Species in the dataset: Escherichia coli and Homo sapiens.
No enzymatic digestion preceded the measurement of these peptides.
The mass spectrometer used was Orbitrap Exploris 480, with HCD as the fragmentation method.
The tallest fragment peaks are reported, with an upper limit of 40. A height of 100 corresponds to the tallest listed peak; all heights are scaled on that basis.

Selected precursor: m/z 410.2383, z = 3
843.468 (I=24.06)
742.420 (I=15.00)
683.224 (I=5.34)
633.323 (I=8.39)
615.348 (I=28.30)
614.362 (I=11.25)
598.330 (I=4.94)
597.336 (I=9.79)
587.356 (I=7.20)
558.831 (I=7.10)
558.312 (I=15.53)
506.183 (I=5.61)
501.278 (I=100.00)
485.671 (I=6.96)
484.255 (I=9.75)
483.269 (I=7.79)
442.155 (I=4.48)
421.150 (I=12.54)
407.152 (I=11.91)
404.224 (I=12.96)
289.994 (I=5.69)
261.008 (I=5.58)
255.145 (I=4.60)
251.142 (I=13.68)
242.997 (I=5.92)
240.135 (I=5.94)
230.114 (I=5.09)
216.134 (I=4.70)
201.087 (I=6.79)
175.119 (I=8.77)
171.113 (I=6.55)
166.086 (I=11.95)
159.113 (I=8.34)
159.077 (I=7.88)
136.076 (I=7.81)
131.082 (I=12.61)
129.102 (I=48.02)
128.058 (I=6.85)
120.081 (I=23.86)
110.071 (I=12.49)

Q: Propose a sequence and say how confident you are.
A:
- IGSKTQIPTQR | very strong, 99%

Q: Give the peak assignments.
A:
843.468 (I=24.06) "y7"
742.420 (I=15.00) "y6"
683.224 (I=5.34) "n/a"
633.323 (I=8.39) "n/a"
615.348 (I=28.30) "b6"
614.362 (I=11.25) "y5"
598.330 (I=4.94) "n/a"
597.336 (I=9.79) "b6-H2O"
587.356 (I=7.20) "n/a"
558.831 (I=7.10) "n/a"
558.312 (I=15.53) "y10²⁺"
506.183 (I=5.61) "n/a"
501.278 (I=100.00) "y4"
485.671 (I=6.96) "n/a"
484.255 (I=9.75) "y4-NH3"
483.269 (I=7.79) "y4-H2O"
442.155 (I=4.48) "n/a"
421.150 (I=12.54) "n/a"
407.152 (I=11.91) "n/a"
404.224 (I=12.96) "y3"
289.994 (I=5.69) "n/a"
261.008 (I=5.58) "n/a"
255.145 (I=4.60) "n/a"
251.142 (I=13.68) "y4²⁺"
242.997 (I=5.92) "n/a"
240.135 (I=5.94) "b3-H2O"
230.114 (I=5.09) "internal TQ"
216.134 (I=4.70) "internal SK"
201.087 (I=6.79) "n/a"
175.119 (I=8.77) "y1"
171.113 (I=6.55) "b2"
166.086 (I=11.95) "n/a"
159.113 (I=8.34) "n/a"
159.077 (I=7.88) "n/a"
136.076 (I=7.81) "n/a"
131.082 (I=12.61) "n/a"
129.102 (I=48.02) "n/a"
128.058 (I=6.85) "n/a"
120.081 (I=23.86) "n/a"
110.071 (I=12.49) "n/a"

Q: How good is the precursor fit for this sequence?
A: From the calculated m/z, 410.2385, an error of -0.4 ppm follows.

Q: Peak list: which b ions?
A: b2 and b6.

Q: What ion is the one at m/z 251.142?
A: At m/z 251.142: y4²⁺, corresponding to the last 4 residues (PTQR), charge 2+.